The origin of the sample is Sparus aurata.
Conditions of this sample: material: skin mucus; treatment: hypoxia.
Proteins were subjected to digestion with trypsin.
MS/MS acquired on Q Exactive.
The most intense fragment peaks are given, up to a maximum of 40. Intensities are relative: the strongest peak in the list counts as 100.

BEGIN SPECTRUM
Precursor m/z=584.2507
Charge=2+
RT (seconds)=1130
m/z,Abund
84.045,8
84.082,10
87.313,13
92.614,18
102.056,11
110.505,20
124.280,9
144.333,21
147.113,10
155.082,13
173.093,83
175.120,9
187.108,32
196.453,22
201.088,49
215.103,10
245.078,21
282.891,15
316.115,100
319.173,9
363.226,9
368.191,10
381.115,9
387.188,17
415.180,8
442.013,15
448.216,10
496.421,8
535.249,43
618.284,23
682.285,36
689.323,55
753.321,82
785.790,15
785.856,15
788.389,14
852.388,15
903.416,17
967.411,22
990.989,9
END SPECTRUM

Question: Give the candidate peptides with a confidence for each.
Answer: AEDVAM(ox)SEGSR
Confidence: very strong

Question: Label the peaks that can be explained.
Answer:
m/z 316.115: b_3+
m/z 173.093: a_2+
m/z 753.321: y_7+
m/z 689.323: y_7-CH4SO+
m/z 201.088: b_2+
m/z 535.249: y_5+
m/z 682.285: y_6+
m/z 187.108: internal DV-CO
m/z 618.284: y_6-CH4SO+
m/z 967.411: y_9+
m/z 245.078: internal ED
m/z 387.188: a_4+
m/z 903.416: y_9-CH4SO+
m/z 852.388: y_8+
m/z 788.389: y_8-CH4SO+
m/z 102.056: immonium E
m/z 215.103: internal DV
m/z 448.216: y_4+
m/z 319.173: y_3+
m/z 175.120: y_1+
m/z 415.180: b_4+
m/z 84.045: immonium E-H2O

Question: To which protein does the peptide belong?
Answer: Interferon regulatory factor 2 binding protein 1 (IRF2BP1, A0A671WQ58), residues 112 to 122.